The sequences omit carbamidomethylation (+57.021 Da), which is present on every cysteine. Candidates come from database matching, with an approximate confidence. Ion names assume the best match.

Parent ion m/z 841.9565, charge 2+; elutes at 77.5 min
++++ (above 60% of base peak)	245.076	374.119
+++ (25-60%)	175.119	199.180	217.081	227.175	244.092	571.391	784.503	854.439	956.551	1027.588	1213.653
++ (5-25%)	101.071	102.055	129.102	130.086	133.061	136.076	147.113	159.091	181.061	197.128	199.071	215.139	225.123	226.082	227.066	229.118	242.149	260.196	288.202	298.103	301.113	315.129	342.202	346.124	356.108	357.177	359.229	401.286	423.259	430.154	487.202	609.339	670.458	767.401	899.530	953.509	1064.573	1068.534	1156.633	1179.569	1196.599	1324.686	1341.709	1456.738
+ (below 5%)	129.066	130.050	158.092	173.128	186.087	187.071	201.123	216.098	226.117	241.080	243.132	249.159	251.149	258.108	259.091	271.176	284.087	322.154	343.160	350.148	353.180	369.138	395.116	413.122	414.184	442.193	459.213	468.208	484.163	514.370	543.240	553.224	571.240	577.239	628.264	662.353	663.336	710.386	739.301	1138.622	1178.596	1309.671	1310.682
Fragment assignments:
175.119 y1
288.202 y2
401.286 y3
514.370 y4
571.391 y5
670.458 y6
784.503 y7
899.530 y8
956.551 y9
1027.588 y10
1156.633 y11
1213.653 y12
1341.709 y13
1456.738 y14
227.175 b2
342.202 b3
158.092 y1-17
271.176 y2-17
1138.622 y11-18
1324.686 y13-17
662.353 y13-18(2+)
199.180 a2
244.092 int AGD
258.108 int GQ(deam)A
301.113 int DQG
315.129 int QGQ(deam)
357.177 int LDQ
430.154 int DQGQ(deam)
101.071 immonium Q
Proposed sequence: LLDQGQ(deam)AGDNVGLLLR
Confidence in the match: 0.99
Next best: none close
Mods: deamidation on Q6
Precursor error: -0.9 ppm
Matched intensity: 44%
Bonds covered: 14 of 15
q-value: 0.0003
Protein match: Elongation factor Tu (tuf, P9WNN1)
Location: 267-282
Precursor neutral mass: 1681.898 Da
Residues whose order the peaks leave open: none

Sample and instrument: Species in the dataset: Mycobacterium tuberculosis and Homo sapiens. Proteomic survey of sputum and blood plasma from people with active tuberculosis, latent tuberculosis and healthy individuals, aiming to find biomarkers that distinguish infection outcomes. Experimental condition: extract: FASP tryptic digest. Digestion protease: trypsin. Instrument: Q Exactive (fragmentation by HCD).